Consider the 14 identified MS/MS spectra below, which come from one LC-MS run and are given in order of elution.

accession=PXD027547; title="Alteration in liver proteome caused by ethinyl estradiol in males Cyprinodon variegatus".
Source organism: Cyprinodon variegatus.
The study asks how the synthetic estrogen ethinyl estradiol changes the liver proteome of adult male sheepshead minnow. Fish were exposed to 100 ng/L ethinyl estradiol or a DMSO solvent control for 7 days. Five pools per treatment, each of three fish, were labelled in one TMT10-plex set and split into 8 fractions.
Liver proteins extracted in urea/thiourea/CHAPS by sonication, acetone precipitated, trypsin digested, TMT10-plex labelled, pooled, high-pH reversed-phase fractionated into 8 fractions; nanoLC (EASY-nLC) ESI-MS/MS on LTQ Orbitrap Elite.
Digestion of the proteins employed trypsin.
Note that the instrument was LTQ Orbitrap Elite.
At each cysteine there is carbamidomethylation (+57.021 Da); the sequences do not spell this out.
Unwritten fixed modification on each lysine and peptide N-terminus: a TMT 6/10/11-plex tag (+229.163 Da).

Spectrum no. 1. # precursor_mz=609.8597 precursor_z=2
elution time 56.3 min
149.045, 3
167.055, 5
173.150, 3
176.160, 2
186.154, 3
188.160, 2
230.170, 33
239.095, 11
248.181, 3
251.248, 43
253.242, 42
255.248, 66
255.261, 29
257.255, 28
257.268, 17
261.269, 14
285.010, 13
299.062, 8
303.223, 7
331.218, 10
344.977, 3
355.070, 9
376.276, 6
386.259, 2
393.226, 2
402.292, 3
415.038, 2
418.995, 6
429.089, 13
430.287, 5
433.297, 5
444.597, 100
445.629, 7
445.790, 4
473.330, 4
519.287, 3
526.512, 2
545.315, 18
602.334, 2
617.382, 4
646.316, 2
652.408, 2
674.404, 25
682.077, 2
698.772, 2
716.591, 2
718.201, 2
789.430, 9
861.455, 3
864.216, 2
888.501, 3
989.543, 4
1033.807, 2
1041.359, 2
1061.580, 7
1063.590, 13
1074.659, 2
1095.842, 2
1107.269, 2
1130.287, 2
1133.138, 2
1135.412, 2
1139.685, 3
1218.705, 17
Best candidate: TVDGPSGK (0.90)
Explained peaks:
  230.170 tag ion
  674.404 y5
  545.315 b3
  1218.705 p
  331.218 b1
  789.430 y6
  303.223 a1
  376.276 y1
  430.287 b2
  433.297 y2
  617.382 y4
  888.501 y7
  402.292 a2
  602.334 b4

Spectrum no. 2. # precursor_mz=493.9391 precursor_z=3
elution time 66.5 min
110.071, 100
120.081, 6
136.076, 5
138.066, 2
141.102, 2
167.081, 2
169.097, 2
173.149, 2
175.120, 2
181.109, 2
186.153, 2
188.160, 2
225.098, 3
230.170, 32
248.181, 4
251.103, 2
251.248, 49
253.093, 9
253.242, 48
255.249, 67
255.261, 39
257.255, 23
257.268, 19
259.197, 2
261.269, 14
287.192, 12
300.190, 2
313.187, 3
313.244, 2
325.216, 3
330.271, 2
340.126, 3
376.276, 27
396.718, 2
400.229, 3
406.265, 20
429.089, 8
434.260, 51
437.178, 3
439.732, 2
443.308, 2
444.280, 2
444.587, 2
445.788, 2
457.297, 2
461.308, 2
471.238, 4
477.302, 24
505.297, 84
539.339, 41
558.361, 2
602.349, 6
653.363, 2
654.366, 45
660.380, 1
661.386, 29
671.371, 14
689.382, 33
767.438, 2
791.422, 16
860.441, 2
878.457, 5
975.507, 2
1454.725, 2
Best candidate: GFAPSHDYK (0.99)
Explained peaks:
  110.071 immonium H
  505.297 b3
  434.260 b2
  654.366 y3
  539.339 y2
  689.382 b5
  230.170 tag ion
  661.386 a5
  376.276 y1
  477.302 a3
  406.265 a2
  791.422 y4
  671.371 b5-H2O
  287.192 b1
  253.093 int HD
  602.349 b4
  120.081 immonium F
  878.457 y5
  136.076 immonium Y
  471.238 b7++
  225.098 int SH
  340.126 int SHD
  437.178 int PSHD
  141.102 int AP-CO
  975.507 y6
  259.197 a1
  860.441 y5-H2O
  439.732 y5++
  169.097 int AP

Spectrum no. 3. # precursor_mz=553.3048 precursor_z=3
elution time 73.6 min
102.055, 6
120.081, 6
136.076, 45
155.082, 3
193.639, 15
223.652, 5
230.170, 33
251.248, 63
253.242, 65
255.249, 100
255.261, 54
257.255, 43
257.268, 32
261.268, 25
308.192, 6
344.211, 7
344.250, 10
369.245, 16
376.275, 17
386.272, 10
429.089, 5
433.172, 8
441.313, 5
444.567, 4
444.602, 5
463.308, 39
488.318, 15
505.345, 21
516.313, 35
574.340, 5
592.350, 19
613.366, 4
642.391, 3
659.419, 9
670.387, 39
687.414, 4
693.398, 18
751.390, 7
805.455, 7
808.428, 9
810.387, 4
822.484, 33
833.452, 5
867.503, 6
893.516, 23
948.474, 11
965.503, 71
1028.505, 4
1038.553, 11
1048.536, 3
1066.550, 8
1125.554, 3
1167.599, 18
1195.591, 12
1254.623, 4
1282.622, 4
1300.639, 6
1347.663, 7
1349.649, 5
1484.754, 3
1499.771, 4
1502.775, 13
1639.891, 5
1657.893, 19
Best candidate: RFPGYDTESK (0.99)
Explained peaks:
  965.503 b6
  136.076 immonium Y
  670.387 b4-NH3
  463.308 y2
  516.313 b2-NH3
  230.170 tag ion
  505.345 a2
  1657.893 p
  592.350 y3
  693.398 y4
  1167.599 a8
  376.275 y1
  193.639 b1++
  1195.591 b8
  948.474 b6-NH3
  1038.553 a7
  386.272 b1
  659.419 a4
  808.428 y5
  433.172 int PGYD
  1066.550 b7
  344.211 b4++
  120.081 immonium F
  102.055 immonium E
  574.340 y3-H2O
  833.452 b5-NH3
  687.414 b4
  613.366 b3-NH3
  1282.622 b9
  1254.623 y9-H2O
  1028.505 y7
  1048.536 b7-H2O
  1125.554 y8

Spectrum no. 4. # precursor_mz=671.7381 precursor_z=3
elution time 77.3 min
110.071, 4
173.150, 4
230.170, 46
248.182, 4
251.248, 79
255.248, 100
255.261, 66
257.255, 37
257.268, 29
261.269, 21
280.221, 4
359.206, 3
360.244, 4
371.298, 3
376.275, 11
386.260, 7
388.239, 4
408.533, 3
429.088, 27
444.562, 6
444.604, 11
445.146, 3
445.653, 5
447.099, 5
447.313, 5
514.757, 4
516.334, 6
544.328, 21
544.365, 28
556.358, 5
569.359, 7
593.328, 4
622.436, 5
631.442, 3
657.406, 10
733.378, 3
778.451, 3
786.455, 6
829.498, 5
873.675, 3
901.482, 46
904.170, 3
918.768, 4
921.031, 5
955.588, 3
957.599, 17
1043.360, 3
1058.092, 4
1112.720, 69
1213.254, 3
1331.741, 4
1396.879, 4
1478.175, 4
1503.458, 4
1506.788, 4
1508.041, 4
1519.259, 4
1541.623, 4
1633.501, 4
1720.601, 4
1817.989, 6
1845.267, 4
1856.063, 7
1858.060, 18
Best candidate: GTGVIEDPKNPAK (0.99)
Explained peaks:
  1112.720 y6
  230.170 tag ion
  901.482 b7
  544.365 y3
  544.328 b4
  376.275 y1
  569.359 int PKN
  516.334 a4
  786.455 b6
  447.313 y2
  388.239 b2
  360.244 a2

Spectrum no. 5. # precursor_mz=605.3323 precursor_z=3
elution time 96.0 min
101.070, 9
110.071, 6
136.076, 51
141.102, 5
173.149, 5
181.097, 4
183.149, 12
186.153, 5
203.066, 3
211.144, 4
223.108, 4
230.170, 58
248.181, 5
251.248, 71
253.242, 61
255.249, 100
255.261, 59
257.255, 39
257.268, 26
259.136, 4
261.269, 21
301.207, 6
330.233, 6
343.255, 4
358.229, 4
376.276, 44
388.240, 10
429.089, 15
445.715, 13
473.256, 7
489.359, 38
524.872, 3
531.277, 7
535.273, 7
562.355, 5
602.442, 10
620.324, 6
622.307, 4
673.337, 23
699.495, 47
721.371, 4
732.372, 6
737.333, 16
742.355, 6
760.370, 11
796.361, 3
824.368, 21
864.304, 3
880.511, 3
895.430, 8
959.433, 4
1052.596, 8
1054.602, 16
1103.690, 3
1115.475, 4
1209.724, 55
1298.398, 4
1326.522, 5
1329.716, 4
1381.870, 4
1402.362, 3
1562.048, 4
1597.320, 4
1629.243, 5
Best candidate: ASM[+15.9949]SDSYQPILK (0.99)
Explained peaks:
  230.170 tag ion
  136.076 immonium Y
  699.495 y4
  376.276 y1
  489.359 y2
  673.337 b5-CH4SO
  824.368 b6
  737.333 b5
  760.370 b6-CH4SO
  602.442 y3
  388.240 b2
  101.070 immonium Q
  535.273 b3
  301.207 b1
  622.307 b4

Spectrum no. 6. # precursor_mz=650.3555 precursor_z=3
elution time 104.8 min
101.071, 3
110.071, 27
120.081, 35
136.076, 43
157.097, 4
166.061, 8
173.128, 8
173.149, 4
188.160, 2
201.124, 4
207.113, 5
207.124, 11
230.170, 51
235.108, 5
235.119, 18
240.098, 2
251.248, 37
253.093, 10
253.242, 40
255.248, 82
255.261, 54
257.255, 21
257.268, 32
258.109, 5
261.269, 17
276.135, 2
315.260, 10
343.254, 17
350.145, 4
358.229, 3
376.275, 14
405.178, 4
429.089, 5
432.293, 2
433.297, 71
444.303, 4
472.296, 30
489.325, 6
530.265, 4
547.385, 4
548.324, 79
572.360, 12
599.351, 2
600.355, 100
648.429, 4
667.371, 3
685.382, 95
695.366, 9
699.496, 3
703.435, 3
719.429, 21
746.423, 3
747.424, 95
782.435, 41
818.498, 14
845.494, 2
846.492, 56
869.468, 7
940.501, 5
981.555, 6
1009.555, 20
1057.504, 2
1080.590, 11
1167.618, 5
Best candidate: IEQFVYASPHDGK (0.99)
Explained peaks:
  600.355 b3
  747.424 b4
  685.382 y4
  548.324 y3
  433.297 y2
  846.492 b5
  230.170 tag ion
  136.076 immonium Y
  782.435 y5
  120.081 immonium F
  472.296 b2
  110.071 immonium H
  719.429 a4
  1009.555 b6
  235.119 int PH
  343.254 b1
  376.275 y1
  818.498 a5
  572.360 a3
  1080.590 b7
  207.124 int PH-CO
  315.260 a1
  253.093 int HD
  869.468 y6
  981.555 a6
  258.109 int EQ
  1167.618 b8
  940.501 y7
  235.108 int YA
  207.113 int YA-CO
  350.145 int PHD
  405.178 int EQF
  444.303 a2
  101.071 immonium Q
  667.371 y4-H2O
  276.135 int QF
  240.098 int EQ-H2O

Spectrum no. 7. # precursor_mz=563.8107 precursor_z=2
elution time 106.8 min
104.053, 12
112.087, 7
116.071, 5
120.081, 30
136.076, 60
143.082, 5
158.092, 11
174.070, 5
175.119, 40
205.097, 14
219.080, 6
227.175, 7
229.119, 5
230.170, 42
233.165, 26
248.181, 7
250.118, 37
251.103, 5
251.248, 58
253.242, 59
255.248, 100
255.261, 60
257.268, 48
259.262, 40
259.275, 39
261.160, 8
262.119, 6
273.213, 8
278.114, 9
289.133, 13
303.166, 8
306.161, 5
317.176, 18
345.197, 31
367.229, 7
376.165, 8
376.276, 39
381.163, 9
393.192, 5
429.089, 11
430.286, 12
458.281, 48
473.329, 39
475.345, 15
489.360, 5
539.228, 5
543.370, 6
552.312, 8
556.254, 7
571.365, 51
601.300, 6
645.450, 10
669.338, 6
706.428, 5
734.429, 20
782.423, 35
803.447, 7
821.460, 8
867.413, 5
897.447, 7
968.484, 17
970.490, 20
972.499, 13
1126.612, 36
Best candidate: DLLYSMR (0.99)
Explained peaks:
  136.076 immonium Y
  571.365 b3
  458.281 b2
  230.170 tag ion
  175.119 y1
  1126.612 p
  782.423 y6
  345.197 b1
  734.429 b4
  289.133 y2-NH3
  430.286 a2
  104.053 immonium M
  158.092 y1-NH3
  376.165 y3-NH3
  821.460 b5
  556.254 y4
  112.087 immonium R-NH3
  803.447 b5-H2O
  543.370 a3
  669.338 y5
  393.192 y3
  539.228 y4-NH3
  306.161 y2

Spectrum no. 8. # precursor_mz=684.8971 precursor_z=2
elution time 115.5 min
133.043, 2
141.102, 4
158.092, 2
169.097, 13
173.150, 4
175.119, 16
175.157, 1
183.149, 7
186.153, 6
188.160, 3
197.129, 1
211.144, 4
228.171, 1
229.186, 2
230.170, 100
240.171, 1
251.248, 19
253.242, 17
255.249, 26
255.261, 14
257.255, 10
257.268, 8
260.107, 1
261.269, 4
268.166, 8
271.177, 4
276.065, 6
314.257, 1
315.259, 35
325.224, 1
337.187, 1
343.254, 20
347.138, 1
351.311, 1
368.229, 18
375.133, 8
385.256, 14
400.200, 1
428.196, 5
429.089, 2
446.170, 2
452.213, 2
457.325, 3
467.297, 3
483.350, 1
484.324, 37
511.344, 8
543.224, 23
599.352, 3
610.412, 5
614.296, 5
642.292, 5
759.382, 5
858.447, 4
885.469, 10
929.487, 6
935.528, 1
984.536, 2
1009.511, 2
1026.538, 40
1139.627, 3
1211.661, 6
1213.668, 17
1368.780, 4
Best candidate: IPAVCDVPLR (0.99)
Explained peaks:
  230.170 tag ion
  1026.538 y9
  484.324 y4
  315.259 a1
  543.224 int PAVCD
  343.254 b1
  368.229 y3-NH3
  175.119 y1
  385.256 y3
  885.469 b6
  511.344 b3
  268.166 int PAV
  375.133 int VCD
  929.487 y8
  610.412 b4
  759.382 y6
  642.292 int PAVCDV
  428.196 int PAVC
  271.177 y2-NH3
  1368.780 p
  858.447 y7
  467.297 y4-NH3
  599.352 y5
  158.092 y1-NH3
  1009.511 y9-NH3
  446.170 int AVCD
  133.043 immonium C(cam)
  984.536 b7
  483.350 a3

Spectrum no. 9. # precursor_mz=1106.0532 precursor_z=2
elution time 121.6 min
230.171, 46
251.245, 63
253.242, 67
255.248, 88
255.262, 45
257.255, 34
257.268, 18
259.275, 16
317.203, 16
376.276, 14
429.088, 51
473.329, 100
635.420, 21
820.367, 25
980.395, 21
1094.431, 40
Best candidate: SLCDDCNINGFNVPK (0.90)
Explained peaks:
  473.329 y2
  230.171 tag ion
  1094.431 b7
  820.367 b5
  980.395 b6
  317.203 b1
  376.276 y1

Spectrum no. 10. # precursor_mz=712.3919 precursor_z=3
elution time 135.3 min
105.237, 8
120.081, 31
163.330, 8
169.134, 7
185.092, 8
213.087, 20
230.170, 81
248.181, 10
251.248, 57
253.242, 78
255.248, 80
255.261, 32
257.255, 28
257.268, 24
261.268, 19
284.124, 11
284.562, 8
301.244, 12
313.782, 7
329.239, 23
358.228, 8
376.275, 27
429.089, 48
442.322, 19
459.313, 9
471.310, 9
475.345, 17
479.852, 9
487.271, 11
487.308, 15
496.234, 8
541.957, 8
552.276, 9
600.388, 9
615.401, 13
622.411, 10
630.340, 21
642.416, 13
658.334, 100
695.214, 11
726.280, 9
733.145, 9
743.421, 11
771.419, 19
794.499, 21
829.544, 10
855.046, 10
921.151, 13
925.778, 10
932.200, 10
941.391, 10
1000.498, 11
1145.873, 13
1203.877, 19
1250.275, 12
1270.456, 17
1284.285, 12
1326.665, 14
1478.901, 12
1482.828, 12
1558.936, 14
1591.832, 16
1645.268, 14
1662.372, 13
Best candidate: QEGNIFPNPDATFVK (0.99)
Explained peaks:
  658.334 b4
  230.170 tag ion
  120.081 immonium F
  376.275 y1
  794.499 y5
  630.340 a4
  771.419 b5
  475.345 y2
  487.271 b2
  743.421 a5
  622.411 y3
  358.228 b1

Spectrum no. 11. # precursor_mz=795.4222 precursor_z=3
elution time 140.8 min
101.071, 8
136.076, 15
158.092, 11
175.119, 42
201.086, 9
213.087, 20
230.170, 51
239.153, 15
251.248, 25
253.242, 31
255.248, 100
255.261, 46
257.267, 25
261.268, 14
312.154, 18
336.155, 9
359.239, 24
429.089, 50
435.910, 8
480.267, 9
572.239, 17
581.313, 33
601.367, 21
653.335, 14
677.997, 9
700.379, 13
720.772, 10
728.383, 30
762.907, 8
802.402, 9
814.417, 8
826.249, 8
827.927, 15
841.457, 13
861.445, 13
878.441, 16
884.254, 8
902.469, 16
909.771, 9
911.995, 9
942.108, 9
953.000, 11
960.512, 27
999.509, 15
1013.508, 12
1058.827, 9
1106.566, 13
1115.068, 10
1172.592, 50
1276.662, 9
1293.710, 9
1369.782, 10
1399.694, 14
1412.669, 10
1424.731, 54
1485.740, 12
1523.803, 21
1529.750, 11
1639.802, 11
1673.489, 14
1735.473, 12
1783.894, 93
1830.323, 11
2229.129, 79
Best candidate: YSTFLQSRPDVMEIEAIR (0.99)
Explained peaks:
  1783.894 b13
  1424.731 b10
  230.170 tag ion
  1172.592 y10
  175.119 y1
  581.313 b3
  728.383 b4
  960.512 y8
  359.239 y3
  1523.803 b11
  601.367 y5
  312.154 int PDV
  572.239 int PDVME
  902.469 y15++
  827.927 b12++
  136.076 immonium Y
  841.457 b5
  861.445 y7
  1013.508 b15++
  953.000 y16++
  158.092 y1-NH3
  336.155 int STF
  480.267 b2
  101.071 immonium Q

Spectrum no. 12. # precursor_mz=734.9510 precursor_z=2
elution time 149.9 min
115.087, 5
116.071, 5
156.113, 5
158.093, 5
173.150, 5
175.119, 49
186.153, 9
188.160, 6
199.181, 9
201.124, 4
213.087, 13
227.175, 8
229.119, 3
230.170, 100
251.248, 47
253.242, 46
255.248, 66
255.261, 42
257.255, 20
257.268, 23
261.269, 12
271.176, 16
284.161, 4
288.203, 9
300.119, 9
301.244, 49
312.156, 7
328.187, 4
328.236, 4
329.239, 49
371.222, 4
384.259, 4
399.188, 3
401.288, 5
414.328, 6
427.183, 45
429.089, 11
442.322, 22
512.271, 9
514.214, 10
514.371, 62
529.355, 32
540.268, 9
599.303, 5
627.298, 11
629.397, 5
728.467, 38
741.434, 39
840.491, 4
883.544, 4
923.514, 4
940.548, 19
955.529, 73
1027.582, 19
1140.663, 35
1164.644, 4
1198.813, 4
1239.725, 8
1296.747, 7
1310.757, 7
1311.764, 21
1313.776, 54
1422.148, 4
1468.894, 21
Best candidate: VLSPDVDIILR (0.99)
Explained peaks:
  230.170 tag ion
  955.529 b7
  514.371 y4
  301.244 a1
  175.119 y1
  329.239 b1
  427.183 int PDVD
  741.434 b5
  728.467 y6
  1140.663 y10
  529.355 b3
  442.322 b2
  1468.894 p
  940.548 y8
  1027.582 y9
  271.176 y2-NH3
  213.087 int PD
  540.268 int PDVDI
  300.119 int SPD
  288.203 y2
  199.181 int II-CO
  227.175 int II
  312.156 int PDV
  414.328 a2
  158.093 y1-NH3
  629.397 y5
  401.288 y3
  201.124 int LS
  328.187 int VDI
  923.514 y8-NH3
  384.259 y3-NH3
  229.119 int DI
  399.188 int SPDV

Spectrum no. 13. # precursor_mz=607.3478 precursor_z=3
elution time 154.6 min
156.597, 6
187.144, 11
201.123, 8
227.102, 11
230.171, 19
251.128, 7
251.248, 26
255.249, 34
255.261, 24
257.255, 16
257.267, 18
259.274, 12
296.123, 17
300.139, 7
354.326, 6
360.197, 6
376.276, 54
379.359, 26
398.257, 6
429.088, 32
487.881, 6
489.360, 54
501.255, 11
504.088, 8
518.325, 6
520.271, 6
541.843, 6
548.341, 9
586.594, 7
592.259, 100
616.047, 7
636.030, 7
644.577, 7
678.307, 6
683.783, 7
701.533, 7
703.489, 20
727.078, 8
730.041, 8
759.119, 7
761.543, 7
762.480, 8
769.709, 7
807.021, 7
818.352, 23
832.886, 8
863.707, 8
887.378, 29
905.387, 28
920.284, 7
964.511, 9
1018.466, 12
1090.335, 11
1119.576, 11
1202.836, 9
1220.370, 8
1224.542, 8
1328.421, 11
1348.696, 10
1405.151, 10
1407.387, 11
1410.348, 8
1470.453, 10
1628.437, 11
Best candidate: SCDPESLVTLLK (0.99)
Explained peaks:
  592.259 b3
  376.276 y1
  489.360 y2
  887.378 b6-H2O
  905.387 b6
  818.352 b5
  703.489 y4
  230.171 tag ion
  1018.466 b7

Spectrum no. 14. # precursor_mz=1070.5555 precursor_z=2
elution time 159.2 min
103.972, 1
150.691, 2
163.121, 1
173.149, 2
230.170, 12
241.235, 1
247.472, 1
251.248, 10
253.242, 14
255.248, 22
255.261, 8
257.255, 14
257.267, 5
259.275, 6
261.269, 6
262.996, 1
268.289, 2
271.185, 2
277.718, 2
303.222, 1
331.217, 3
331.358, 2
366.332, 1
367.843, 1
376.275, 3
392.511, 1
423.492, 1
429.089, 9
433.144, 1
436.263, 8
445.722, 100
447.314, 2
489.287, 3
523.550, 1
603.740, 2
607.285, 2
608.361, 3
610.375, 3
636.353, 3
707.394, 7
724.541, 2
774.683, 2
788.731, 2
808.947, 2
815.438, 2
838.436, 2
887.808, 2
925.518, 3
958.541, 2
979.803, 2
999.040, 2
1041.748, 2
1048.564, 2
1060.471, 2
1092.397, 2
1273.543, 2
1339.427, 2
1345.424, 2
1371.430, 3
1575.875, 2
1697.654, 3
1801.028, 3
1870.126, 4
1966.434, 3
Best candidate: TTGFAMVYDSLDYAK (0.90)
Explained peaks:
  230.170 tag ion
  707.394 b5
  636.353 b4
  608.361 a4
  925.518 y6
  331.217 b1
  376.275 y1
  610.375 y3
  489.287 b3
  838.436 b6
  447.314 y2
  303.222 a1